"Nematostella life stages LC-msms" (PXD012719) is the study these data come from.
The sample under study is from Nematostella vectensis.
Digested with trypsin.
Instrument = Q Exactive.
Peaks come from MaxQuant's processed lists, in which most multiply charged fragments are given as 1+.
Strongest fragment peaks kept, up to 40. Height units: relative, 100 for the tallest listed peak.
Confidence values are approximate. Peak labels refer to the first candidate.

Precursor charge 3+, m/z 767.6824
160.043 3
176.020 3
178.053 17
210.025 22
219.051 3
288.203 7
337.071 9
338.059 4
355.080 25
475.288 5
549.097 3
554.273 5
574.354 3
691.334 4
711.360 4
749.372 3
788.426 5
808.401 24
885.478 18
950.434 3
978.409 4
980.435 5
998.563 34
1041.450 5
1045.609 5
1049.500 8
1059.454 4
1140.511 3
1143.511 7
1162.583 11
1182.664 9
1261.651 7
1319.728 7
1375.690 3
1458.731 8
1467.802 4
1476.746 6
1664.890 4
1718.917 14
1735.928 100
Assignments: 808.401 y7+, 1143.511 y10+, 980.435 y9+, 1041.450 b10-H2O+, 711.360 y6+, 1059.454 b10+, 1140.511 b11-H2O+
Top candidate: TSC[+57.0215]TLHASNSVYGDPC[+57.0215]VGTFK
Confidence in the match: very likely
PTMs: carbamidomethylation on C3 and carbamidomethylation on C16
Precursor error: +2.3 ppm
Matched intensity: 12%
Bonds covered: 5 of 20
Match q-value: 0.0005
Source protein: SUEL-type lectin domain-containing protein (NEMVEDRAFT_v1g124712, A7SND5)
Position in protein: 64-84
Taxon: Nematostella vectensis
Neutral mass: 2300.025 Da
Order taken from the database: T1-S10, G13-D14, C16-K21